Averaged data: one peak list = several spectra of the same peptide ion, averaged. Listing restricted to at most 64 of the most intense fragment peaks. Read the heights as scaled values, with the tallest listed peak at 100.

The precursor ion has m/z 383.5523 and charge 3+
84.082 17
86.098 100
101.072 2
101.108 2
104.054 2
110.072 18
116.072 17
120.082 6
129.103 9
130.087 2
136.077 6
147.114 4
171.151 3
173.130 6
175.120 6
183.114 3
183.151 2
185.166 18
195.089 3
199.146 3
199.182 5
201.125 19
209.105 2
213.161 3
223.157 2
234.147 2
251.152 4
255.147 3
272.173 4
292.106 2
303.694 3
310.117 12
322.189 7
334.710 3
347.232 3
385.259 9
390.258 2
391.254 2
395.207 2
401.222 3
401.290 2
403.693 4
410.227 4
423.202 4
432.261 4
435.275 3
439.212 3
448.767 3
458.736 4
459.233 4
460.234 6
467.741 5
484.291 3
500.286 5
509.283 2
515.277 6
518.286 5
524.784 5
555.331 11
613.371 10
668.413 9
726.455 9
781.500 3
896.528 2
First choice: IDGHLLDLPR
How sure: 0.99
Close rivals: none
PTMs: none | Chemical formula: C51H85N15O15 | Calculated mass: 1147.6350 Da | Matched intensity: 50% | Bond coverage: 8 of 9
Fragment annotation: 86.098 [immonium L/I]; 110.072 [immonium H]; 175.120 [y1]; 195.089 [internal GH]; 201.125 [a2]; 223.157 [internal HL-CO]; 251.152 [internal HL]; 255.147 [y2-NH3]; 272.173 [y2]; 310.117 [internal DGH]; 385.259 [y3]; 395.207 [a4]; 423.202 [b4]; 432.261 [y7^2+]; 500.286 [y4]; 509.283 [y9-H2O^2+]; 518.286 [y9^2+]; 613.371 [y5]; 726.455 [y6]

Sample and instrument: Biological source: Escherichia coli. Ions fragmented via HCD.